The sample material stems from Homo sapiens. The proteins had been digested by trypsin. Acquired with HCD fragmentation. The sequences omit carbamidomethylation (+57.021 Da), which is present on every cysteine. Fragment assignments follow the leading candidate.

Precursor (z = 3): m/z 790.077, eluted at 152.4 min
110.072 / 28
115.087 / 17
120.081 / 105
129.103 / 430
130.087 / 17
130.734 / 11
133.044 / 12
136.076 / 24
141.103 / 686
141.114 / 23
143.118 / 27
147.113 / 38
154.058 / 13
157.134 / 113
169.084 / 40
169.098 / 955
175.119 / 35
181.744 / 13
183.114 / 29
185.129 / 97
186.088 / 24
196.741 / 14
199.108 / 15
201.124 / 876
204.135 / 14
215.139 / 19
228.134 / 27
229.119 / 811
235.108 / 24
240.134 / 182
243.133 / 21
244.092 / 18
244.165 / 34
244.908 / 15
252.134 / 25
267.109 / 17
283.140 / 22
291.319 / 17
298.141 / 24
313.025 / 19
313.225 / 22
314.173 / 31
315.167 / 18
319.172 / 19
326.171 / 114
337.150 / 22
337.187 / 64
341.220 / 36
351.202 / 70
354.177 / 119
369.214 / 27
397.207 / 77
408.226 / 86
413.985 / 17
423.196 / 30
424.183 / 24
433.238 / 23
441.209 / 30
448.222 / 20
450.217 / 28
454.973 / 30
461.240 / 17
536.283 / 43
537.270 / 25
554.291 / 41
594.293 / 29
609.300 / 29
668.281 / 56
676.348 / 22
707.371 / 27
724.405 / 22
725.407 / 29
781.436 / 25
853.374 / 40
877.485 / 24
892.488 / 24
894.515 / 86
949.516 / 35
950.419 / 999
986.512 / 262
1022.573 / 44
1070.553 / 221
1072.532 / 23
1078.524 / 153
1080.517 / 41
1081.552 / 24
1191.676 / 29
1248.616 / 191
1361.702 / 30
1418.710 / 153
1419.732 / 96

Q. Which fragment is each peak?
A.
y1: 175.119
y3: 319.172
y4: 450.217
y6: 668.281
y8: 853.374
y9: 950.419
y10: 1078.524
y12: 1248.616
y13: 1361.702
y14: 1418.710
y20^2: 986.512
y22^2: 1070.553
b2: 229.119
b3: 326.171
b4: 397.207
a2: 201.124
a4: 369.214
int(PA-CO): 141.103
int(PA): 169.098
int(AN): 186.088
int(GLG): 228.134
int(APA): 240.134
int(PGQ): 283.140
int(EPA): 298.141
int(NSL): 315.167
int(PAPA): 337.187
int(LGLG): 341.220
int(PAAN): 354.177
int(PAPAA): 408.226
int(PAANS): 441.209
int(PAANSL): 554.291

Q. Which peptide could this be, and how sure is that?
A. VEPAPAANSLGLGLKPGQSMMGSR 0.99

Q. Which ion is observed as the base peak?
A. m/z 950.419: y9, the last 9 residues (PGQSMMGSR), charge 1+.